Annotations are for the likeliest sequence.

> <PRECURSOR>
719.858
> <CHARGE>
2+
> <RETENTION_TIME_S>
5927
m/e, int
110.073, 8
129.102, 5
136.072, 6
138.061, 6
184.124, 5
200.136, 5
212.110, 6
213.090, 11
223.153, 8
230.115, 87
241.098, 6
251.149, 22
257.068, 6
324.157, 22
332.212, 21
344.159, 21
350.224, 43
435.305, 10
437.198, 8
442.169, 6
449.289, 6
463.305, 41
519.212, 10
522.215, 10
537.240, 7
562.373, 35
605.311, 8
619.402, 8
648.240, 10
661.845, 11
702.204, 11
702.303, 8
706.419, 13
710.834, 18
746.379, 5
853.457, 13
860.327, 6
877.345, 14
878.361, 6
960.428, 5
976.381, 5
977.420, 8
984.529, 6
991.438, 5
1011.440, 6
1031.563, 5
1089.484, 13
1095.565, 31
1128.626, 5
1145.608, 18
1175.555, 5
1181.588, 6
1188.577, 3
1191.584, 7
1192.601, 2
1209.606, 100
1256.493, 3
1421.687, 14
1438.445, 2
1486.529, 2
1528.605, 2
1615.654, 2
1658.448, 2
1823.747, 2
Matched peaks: 110.073 is Imm-H, 213.090 is y2-NH3, 223.153 is a2, 230.115 is y2, 251.149 is b2, 332.212 is b3-H2O, 344.159 is y3, 350.224 is b3, 463.305 is b4, 562.373 is b5, 605.311 is b12++, 619.402 is b6, 706.419 is b7, 853.457 is b8, 860.327 is y9-NH3, 877.345 is y9, 1031.563 is b11-CH4SO, 1089.484 is y11, 1095.565 is b11, 1145.608 is b12-CH4SO, 1188.577 is y12, 1191.584 is b12-H2O, 1192.601 is b12-NH3, 1209.606 is b12
First choice: HIVIVGSM(+15.99)GGQNPN
Confidence: tentative, 50%
Runners-up: HIVLVGSM(+15.99)GGQNPN [tentative, 50%]
Leucine and isoleucine cannot be told apart here.

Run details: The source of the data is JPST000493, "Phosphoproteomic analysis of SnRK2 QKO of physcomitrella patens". Phosphopeptide analysis by LC-MS/MS on a TripleTOF 5600; identification with Mascot and label-free quantification with Skyline. The peptides result from digestion with trypsin. Instrument = TripleTOF 5600.